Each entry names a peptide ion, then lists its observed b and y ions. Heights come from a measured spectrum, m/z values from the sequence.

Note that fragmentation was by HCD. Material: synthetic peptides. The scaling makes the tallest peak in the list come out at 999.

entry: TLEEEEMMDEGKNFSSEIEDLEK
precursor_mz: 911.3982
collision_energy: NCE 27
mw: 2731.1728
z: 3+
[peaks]
m/z 147.113 intensiteit 111 [y1+],
m/z 215.139 intensiteit 541 [b2+],
m/z 344.182 intensiteit 123 [b3+],
m/z 389.239 intensiteit 48 [y3+],
m/z 473.224 intensiteit 50 [b4+],
m/z 504.266 intensiteit 33 [y4+],
m/z 633.309 intensiteit 129 [y5+],
m/z 731.309 intensiteit 53 [b6+],
m/z 746.393 intensiteit 131 [y6+],
m/z 748.367 intensiteit 120 [y13++],
m/z 812.889 intensiteit 50 [y14++],
m/z 870.402 intensiteit 200 [y15++],
m/z 875.436 intensiteit 53 [y7+],
m/z 935.922 intensiteit 255 [y16++],
m/z 962.468 intensiteit 218 [y8+],
m/z 1001.443 intensiteit 292 [y17++],
m/z 1049.500 intensiteit 291 [y9+],
m/z 1065.964 intensiteit 272 [y18++],
m/z 1130.485 intensiteit 345 [y19++],
m/z 1195.006 intensiteit 504 [y20++],
m/z 1196.568 intensiteit 116 [y10+],
m/z 1259.528 intensiteit 999 [y21++],
m/z 1310.611 intensiteit 119 [y11+]
END

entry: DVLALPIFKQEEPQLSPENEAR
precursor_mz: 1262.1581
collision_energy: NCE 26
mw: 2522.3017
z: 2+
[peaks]
m/z 175.119 intensiteit 63 [y1+],
m/z 215.103 intensiteit 90 [b2+],
m/z 246.156 intensiteit 123 [y2+],
m/z 328.187 intensiteit 370 [b3+],
m/z 375.199 intensiteit 16 [y3+],
m/z 399.224 intensiteit 999 [b4+],
m/z 489.242 intensiteit 100 [y4+],
m/z 512.308 intensiteit 356 [b5+],
m/z 609.361 intensiteit 75 [b6+],
m/z 715.337 intensiteit 308 [y6+],
m/z 722.445 intensiteit 36 [b7+],
m/z 802.369 intensiteit 217 [y7+],
m/z 827.905 intensiteit 40 [y14++],
m/z 869.513 intensiteit 55 [b8+],
m/z 901.439 intensiteit 67 [y15++],
m/z 915.453 intensiteit 59 [y8+],
m/z 1006.508 intensiteit 972 [y17++],
m/z 1043.512 intensiteit 13 [y9+],
m/z 1063.050 intensiteit 180 [y18++],
m/z 1098.568 intensiteit 97 [y19++],
m/z 1125.667 intensiteit 79 [b10+],
m/z 1140.564 intensiteit 573 [y10+],
m/z 1155.110 intensiteit 95 [y20++],
m/z 1204.645 intensiteit 135 [y21++],
m/z 1269.607 intensiteit 174 [y11+],
m/z 1383.752 intensiteit 242 [b12+],
m/z 1398.650 intensiteit 130 [y12+],
m/z 1526.708 intensiteit 187 [y13+],
m/z 1654.803 intensiteit 114 [y14+],
m/z 1721.947 intensiteit 57 [b15+],
m/z 1801.871 intensiteit 77 [y15+],
m/z 1808.979 intensiteit 42 [b16+],
m/z 1914.956 intensiteit 28 [y16+]
END

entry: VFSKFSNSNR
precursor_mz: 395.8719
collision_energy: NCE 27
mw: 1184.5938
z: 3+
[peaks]
m/z 175.119 intensiteit 53 [y1+],
m/z 188.601 intensiteit 3 [y3++],
m/z 247.144 intensiteit 75 [b2+],
m/z 289.162 intensiteit 37 [y2+],
m/z 305.173 intensiteit 5 [b5++],
m/z 334.176 intensiteit 4 [b3+],
m/z 362.672 intensiteit 11 [y6++],
m/z 376.194 intensiteit 128 [y3+],
m/z 426.720 intensiteit 429 [y7++],
m/z 470.236 intensiteit 751 [y8++],
m/z 490.237 intensiteit 125 [y4+],
m/z 543.770 intensiteit 765 [y9++],
m/z 577.269 intensiteit 565 [y5+],
m/z 609.340 intensiteit 2 [b5+],
m/z 696.372 intensiteit 4 [b6+],
m/z 724.337 intensiteit 999 [y6+],
m/z 852.432 intensiteit 78 [y7+],
m/z 939.464 intensiteit 29 [y8+]
END

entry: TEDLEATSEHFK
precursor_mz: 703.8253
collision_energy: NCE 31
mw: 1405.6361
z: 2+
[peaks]
m/z 147.113 intensiteit 57 [y1+],
m/z 231.098 intensiteit 523 [b2+],
m/z 294.181 intensiteit 121 [y2+],
m/z 346.124 intensiteit 999 [b3+],
m/z 431.240 intensiteit 283 [y3+],
m/z 459.209 intensiteit 81 [b4+],
m/z 474.725 intensiteit 16 [y8++],
m/z 531.267 intensiteit 24 [y9++],
m/z 560.283 intensiteit 79 [y4+],
m/z 588.251 intensiteit 44 [b5+],
m/z 588.780 intensiteit 58 [y10++],
m/z 647.315 intensiteit 203 [y5+],
m/z 653.302 intensiteit 12 [y11++],
m/z 659.288 intensiteit 17 [b6+],
m/z 748.362 intensiteit 372 [y6+],
m/z 819.400 intensiteit 710 [y7+],
m/z 948.442 intensiteit 601 [y8+],
m/z 1061.526 intensiteit 223 [y9+],
m/z 1113.469 intensiteit 21 [b10+],
m/z 1176.553 intensiteit 513 [y10+],
m/z 1260.538 intensiteit 11 [b11+],
m/z 1305.596 intensiteit 20 [y11+]
END

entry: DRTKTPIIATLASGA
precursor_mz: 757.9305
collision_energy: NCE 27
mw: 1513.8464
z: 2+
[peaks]
m/z 234.108 intensiteit 285 [y3+],
m/z 305.146 intensiteit 275 [y4+],
m/z 418.230 intensiteit 168 [y5+],
m/z 463.277 intensiteit 164 [b8++],
m/z 498.795 intensiteit 266 [b9++],
m/z 519.277 intensiteit 197 [y6+],
m/z 549.319 intensiteit 502 [b10++],
m/z 590.314 intensiteit 125 [y7+],
m/z 602.326 intensiteit 324 [b5+],
m/z 605.861 intensiteit 649 [b11++],
m/z 641.380 intensiteit 999 [b12++],
m/z 684.896 intensiteit 642 [b13++],
m/z 700.417 intensiteit 270 [y14++],
m/z 812.462 intensiteit 237 [b7+],
m/z 913.535 intensiteit 163 [y10+],
m/z 925.547 intensiteit 459 [b8+],
m/z 996.584 intensiteit 579 [b9+],
m/z 1097.631 intensiteit 386 [b10+],
m/z 1210.715 intensiteit 290 [b11+]
END

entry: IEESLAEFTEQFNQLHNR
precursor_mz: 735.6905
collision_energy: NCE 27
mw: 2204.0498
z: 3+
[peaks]
m/z 175.119 intensiteit 82 [y1+],
m/z 243.134 intensiteit 999 [b2+],
m/z 289.162 intensiteit 120 [y2+],
m/z 372.177 intensiteit 112 [b3+],
m/z 391.207 intensiteit 52 [y6++],
m/z 426.221 intensiteit 164 [y3+],
m/z 459.209 intensiteit 95 [b4+],
m/z 528.770 intensiteit 29 [y8++],
m/z 539.305 intensiteit 78 [y4+],
m/z 572.293 intensiteit 37 [b5+],
m/z 593.292 intensiteit 42 [y9++],
m/z 643.815 intensiteit 100 [y10++],
m/z 667.363 intensiteit 57 [y5+],
m/z 717.350 intensiteit 256 [y11++],
m/z 781.406 intensiteit 90 [y6+],
m/z 781.871 intensiteit 325 [y12++],
m/z 817.390 intensiteit 700 [y13++],
m/z 873.932 intensiteit 202 [y14++],
m/z 917.448 intensiteit 441 [y15++],
m/z 928.475 intensiteit 113 [y7+],
m/z 981.969 intensiteit 828 [y16++],
m/z 1046.490 intensiteit 343 [y17++],
m/z 1056.533 intensiteit 102 [y8+],
m/z 1185.576 intensiteit 49 [y9+],
m/z 1286.624 intensiteit 76 [y10+],
m/z 1433.692 intensiteit 39 [y11+]
END

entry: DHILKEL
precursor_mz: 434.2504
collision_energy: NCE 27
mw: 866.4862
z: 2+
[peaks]
m/z 132.102 intensiteit 164 [y1+],
m/z 240.134 intensiteit 21 [b4++],
m/z 253.093 intensiteit 999 [b2+],
m/z 261.145 intensiteit 45 [y2+],
m/z 304.182 intensiteit 11 [b5++],
m/z 366.177 intensiteit 494 [b3+],
m/z 368.703 intensiteit 438 [b6++],
m/z 376.737 intensiteit 325 [y6++],
m/z 389.239 intensiteit 211 [y3+],
m/z 479.261 intensiteit 225 [b4+],
m/z 502.324 intensiteit 228 [y4+],
m/z 607.356 intensiteit 60 [b5+],
m/z 615.408 intensiteit 260 [y5+],
m/z 736.399 intensiteit 80 [b6+]
END

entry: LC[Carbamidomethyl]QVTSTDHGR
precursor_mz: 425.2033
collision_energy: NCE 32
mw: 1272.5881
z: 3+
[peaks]
m/z 175.119 intensiteit 125 [y1+],
m/z 185.103 intensiteit 78 [y3++],
m/z 232.140 intensiteit 184 [y2+],
m/z 242.617 intensiteit 35 [y4++],
m/z 274.122 intensiteit 210 [b2+],
m/z 293.141 intensiteit 77 [y5++],
m/z 336.657 intensiteit 216 [y6++],
m/z 369.199 intensiteit 844 [y3+],
m/z 387.180 intensiteit 289 [y7++],
m/z 402.181 intensiteit 69 [b3+],
m/z 436.715 intensiteit 87 [y8++],
m/z 484.226 intensiteit 250 [y4+],
m/z 500.744 intensiteit 59 [y9++],
m/z 501.249 intensiteit 56 [b4+],
m/z 580.759 intensiteit 54 [y10++],
m/z 585.274 intensiteit 306 [y5+],
m/z 672.306 intensiteit 573 [y6+],
m/z 773.354 intensiteit 999 [y7+],
m/z 872.422 intensiteit 385 [y8+]
END

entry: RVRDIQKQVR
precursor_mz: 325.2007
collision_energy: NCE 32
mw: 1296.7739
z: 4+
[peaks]
m/z 175.119 intensiteit 308 [y1+],
m/z 206.643 intensiteit 54 [b3++],
m/z 256.177 intensiteit 40 [b2+],
m/z 264.156 intensiteit 999 [b4++],
m/z 274.187 intensiteit 334 [y2+],
m/z 299.519 intensiteit 19 [b7+++],
m/z 320.698 intensiteit 152 [b5++],
m/z 342.205 intensiteit 20 [b8+++],
m/z 384.727 intensiteit 219 [b6++],
m/z 402.246 intensiteit 279 [y3+],
m/z 448.775 intensiteit 83 [b7++],
m/z 530.341 intensiteit 53 [y4+],
m/z 640.389 intensiteit 27 [b5+]
END

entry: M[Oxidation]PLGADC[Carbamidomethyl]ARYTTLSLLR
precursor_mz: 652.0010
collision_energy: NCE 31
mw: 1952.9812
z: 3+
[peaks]
m/z 175.119 intensiteit 160 [y1+],
m/z 245.095 intensiteit 129 [b2+],
m/z 288.203 intensiteit 20 [y2+],
m/z 358.180 intensiteit 118 [b3+],
m/z 401.287 intensiteit 14 [y3+],
m/z 415.201 intensiteit 11 [b4+],
m/z 486.238 intensiteit 9 [b5+],
m/z 488.319 intensiteit 44 [y4+],
m/z 561.835 intensiteit 19 [y9++],
m/z 597.354 intensiteit 28 [y10++],
m/z 601.403 intensiteit 21 [y5+],
m/z 677.369 intensiteit 208 [y11++],
m/z 702.451 intensiteit 39 [y6+],
m/z 734.882 intensiteit 160 [y12++],
m/z 770.401 intensiteit 122 [y13++],
m/z 798.912 intensiteit 999 [y14++],
m/z 803.499 intensiteit 26 [y7+],
m/z 855.454 intensiteit 391 [y15++],
m/z 903.980 intensiteit 233 [y16++],
m/z 966.562 intensiteit 31 [y8+]
END

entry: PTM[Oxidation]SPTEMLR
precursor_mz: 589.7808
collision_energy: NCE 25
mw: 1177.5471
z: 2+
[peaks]
m/z 175.119 intensiteit 209 [y1+],
m/z 199.108 intensiteit 439 [b2+],
m/z 288.203 intensiteit 52 [y2+],
m/z 346.143 intensiteit 185 [b3+],
m/z 433.175 intensiteit 302 [b4+],
m/z 490.731 intensiteit 270 [y8++],
m/z 541.254 intensiteit 603 [y9++],
m/z 548.286 intensiteit 50 [y4+],
m/z 649.334 intensiteit 44 [y5+],
m/z 746.387 intensiteit 804 [y6+],
m/z 833.419 intensiteit 999 [y7+],
m/z 980.454 intensiteit 879 [y8+],
m/z 1081.502 intensiteit 367 [y9+]
END

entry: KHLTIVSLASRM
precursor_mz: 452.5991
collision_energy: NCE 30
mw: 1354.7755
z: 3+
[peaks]
m/z 150.058 intensiteit 115 [y1+],
m/z 232.618 intensiteit 19 [y4++],
m/z 240.650 intensiteit 16 [b4++],
m/z 266.161 intensiteit 49 [b2+],
m/z 289.160 intensiteit 48 [y5++],
m/z 297.192 intensiteit 48 [b5++],
m/z 306.159 intensiteit 30 [y2+],
m/z 332.676 intensiteit 12 [y6++],
m/z 346.726 intensiteit 60 [b6++],
m/z 379.245 intensiteit 52 [b3+],
m/z 390.242 intensiteit 55 [b7++],
m/z 393.191 intensiteit 284 [y3+],
m/z 438.752 intensiteit 11 [y8++],
m/z 446.784 intensiteit 13 [b8++],
m/z 464.229 intensiteit 999 [y4+],
m/z 480.293 intensiteit 113 [b4+],
m/z 489.276 intensiteit 13 [y9++],
m/z 577.313 intensiteit 345 [y5+],
m/z 593.377 intensiteit 335 [b5+],
m/z 664.345 intensiteit 950 [y6+],
m/z 692.445 intensiteit 78 [b6+],
m/z 763.413 intensiteit 98 [y7+],
m/z 779.477 intensiteit 110 [b7+]
END

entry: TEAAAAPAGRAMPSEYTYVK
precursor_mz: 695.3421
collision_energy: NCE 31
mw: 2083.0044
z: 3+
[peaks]
m/z 147.113 intensiteit 199 [y1+],
m/z 231.098 intensiteit 999 [b2+],
m/z 246.181 intensiteit 193 [y2+],
m/z 302.135 intensiteit 526 [b3+],
m/z 373.172 intensiteit 156 [b4+],
m/z 409.245 intensiteit 118 [y3+],
m/z 444.209 intensiteit 61 [b5+],
m/z 493.745 intensiteit 12 [y8++],
m/z 510.292 intensiteit 83 [y4+],
m/z 515.246 intensiteit 20 [b6+],
m/z 559.265 intensiteit 12 [y9++],
m/z 612.299 intensiteit 40 [b7+],
m/z 673.356 intensiteit 88 [y5+],
m/z 736.864 intensiteit 13 [y13++],
m/z 785.390 intensiteit 796 [y14++],
m/z 820.909 intensiteit 447 [y15++],
m/z 856.427 intensiteit 647 [y16++],
m/z 891.946 intensiteit 438 [y17++],
m/z 927.464 intensiteit 890 [y18++],
m/z 986.483 intensiteit 129 [y8+],
m/z 991.986 intensiteit 18 [y19++],
m/z 1117.523 intensiteit 15 [y9+],
m/z 1344.662 intensiteit 13 [y11+]
END